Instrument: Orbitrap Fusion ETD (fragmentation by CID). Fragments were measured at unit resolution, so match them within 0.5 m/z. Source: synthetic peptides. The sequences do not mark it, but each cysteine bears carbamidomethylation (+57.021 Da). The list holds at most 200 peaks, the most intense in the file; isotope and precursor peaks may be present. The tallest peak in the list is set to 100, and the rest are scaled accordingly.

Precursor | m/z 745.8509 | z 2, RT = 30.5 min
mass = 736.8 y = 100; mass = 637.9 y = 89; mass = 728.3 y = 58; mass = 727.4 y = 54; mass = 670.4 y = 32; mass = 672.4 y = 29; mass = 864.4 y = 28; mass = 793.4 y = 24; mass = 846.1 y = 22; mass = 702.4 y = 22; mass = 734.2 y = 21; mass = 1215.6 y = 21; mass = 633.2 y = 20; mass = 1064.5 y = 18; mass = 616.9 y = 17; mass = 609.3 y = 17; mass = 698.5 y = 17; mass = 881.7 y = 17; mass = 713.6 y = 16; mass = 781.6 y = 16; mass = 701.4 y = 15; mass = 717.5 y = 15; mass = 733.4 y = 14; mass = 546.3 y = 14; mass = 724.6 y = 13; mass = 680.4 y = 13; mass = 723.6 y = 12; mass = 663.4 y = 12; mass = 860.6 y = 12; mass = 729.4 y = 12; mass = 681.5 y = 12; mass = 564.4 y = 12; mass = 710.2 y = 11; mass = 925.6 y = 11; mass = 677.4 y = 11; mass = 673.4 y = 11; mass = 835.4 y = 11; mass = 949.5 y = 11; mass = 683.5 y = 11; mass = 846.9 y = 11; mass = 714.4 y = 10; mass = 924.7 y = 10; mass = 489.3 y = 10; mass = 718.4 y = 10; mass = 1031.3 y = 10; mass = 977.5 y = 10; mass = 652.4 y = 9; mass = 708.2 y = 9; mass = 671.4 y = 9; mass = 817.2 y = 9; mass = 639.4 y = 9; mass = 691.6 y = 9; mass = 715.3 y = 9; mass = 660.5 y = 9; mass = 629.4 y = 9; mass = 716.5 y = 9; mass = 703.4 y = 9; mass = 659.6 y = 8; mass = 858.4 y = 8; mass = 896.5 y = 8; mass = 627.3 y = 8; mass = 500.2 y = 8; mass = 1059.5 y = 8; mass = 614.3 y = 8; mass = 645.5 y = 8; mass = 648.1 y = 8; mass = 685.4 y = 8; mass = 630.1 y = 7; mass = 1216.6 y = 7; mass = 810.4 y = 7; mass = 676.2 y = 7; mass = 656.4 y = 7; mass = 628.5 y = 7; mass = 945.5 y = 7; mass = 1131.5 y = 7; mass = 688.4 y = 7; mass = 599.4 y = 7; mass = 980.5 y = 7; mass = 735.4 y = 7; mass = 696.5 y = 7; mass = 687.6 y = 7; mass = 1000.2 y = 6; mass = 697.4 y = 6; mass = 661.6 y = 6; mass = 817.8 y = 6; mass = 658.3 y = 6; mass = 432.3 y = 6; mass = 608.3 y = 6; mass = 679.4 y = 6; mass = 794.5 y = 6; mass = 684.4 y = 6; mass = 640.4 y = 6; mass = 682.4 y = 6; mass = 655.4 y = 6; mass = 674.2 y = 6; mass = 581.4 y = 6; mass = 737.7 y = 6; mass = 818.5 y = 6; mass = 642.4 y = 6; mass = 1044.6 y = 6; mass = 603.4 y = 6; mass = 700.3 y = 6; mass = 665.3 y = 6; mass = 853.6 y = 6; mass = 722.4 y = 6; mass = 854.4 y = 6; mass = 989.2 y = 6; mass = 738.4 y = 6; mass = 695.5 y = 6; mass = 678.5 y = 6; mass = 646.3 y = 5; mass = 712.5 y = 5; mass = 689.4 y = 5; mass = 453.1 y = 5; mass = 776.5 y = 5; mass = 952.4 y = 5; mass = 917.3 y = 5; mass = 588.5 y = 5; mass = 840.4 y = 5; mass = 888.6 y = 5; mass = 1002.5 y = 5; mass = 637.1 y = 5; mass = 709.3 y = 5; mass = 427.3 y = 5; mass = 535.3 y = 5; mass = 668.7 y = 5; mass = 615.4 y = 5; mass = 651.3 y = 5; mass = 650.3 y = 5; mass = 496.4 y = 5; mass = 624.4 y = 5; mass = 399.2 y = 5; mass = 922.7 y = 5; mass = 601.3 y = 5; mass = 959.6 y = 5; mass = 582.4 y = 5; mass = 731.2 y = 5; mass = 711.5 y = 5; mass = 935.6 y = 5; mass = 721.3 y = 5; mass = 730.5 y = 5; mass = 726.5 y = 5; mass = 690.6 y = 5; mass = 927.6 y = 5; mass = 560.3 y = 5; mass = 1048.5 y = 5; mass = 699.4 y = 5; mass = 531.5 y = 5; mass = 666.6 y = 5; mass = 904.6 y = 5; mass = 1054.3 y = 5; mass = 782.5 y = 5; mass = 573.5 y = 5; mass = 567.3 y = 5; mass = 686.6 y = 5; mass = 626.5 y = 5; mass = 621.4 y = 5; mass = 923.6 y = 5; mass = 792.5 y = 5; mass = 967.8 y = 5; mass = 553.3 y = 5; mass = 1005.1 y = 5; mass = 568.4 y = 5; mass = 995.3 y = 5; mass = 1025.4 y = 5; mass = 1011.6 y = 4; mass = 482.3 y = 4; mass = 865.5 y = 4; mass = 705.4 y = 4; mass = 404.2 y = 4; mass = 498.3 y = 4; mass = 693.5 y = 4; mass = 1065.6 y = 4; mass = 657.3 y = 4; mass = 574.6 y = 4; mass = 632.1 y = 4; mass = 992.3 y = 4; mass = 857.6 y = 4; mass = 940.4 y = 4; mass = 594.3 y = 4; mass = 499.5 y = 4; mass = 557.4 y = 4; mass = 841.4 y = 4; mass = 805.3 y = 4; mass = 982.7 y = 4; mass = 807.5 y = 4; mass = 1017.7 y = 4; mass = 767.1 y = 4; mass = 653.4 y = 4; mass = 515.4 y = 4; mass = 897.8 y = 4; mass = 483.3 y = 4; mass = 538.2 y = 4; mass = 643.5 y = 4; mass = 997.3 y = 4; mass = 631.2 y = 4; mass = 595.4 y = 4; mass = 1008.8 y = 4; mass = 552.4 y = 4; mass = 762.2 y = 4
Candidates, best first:
  DTPLSLACSGGRQE | 99%
Mods: only the fixed ones; Monoisotopic mass: 1489.6831 Da; Explained intensity: 27%; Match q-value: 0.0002
Assignments:
| m/z | ion |
|---|---|
| 432.3 | y3 |
| 546.3 | y5 |
| 633.2 | y6 |
| 793.4 | y7 |
| 864.4 | y8 |
| 977.5 | y9 |
| 1064.5 | y10 |
| 637.9 | y12++ |
| 427.3 | b4 |
| 627.3 | b6 |
| 698.5 | b7 |
| 858.4 | b8 |
| 945.5 | b9 |
| 1002.5 | b10 |
| 1059.5 | b11 |
| 1215.6 | b12 |
| 609.3 | b6-H2O |
| 680.4 | b7-H2O |
| 399.2 | a4 |
| 670.4 | a7 |
| 489.3 | y4 or y9++ |
| 736.8 | precursor-H2O++ |
| 699.4 | b7 isotope |
| 794.5 | y7 isotope |
| 865.5 | y8 isotope |
| 1065.6 | y10 isotope |
| 1216.6 | b12 isotope |